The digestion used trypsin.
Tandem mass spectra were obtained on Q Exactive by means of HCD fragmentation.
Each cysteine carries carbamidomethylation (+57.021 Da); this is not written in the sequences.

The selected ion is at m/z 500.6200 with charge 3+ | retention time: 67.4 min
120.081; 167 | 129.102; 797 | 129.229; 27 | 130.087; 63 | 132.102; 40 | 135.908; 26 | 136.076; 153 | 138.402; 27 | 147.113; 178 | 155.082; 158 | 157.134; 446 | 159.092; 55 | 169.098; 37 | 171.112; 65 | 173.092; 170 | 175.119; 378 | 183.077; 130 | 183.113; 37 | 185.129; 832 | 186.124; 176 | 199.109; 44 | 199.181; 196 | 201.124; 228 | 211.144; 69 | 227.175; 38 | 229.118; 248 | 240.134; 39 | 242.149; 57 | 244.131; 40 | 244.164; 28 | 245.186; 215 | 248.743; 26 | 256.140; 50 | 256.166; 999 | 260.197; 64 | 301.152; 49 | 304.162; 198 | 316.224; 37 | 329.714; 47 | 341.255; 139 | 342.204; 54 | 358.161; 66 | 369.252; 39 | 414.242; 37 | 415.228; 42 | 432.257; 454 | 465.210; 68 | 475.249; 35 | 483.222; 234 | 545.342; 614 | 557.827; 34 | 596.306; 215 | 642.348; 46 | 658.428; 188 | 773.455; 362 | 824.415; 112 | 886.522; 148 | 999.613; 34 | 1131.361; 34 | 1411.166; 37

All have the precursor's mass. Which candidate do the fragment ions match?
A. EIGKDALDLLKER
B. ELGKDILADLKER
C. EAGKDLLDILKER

EAGKDLLDILKER (C).

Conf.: high
Fragment matches:
173.092 a2
175.119 y1
183.077 b2-H2O
301.152 internal GKD
304.162 y2
329.714 y5^2
342.204 internal DLL
414.242 y3-H2O
415.228 y3-NH3
432.257 y3
483.222 b5-H2O
545.342 y4
557.827 y9^2
596.306 b6-H2O
658.428 y5
773.455 y6
824.415 b8-H2O
886.522 y7
999.613 y8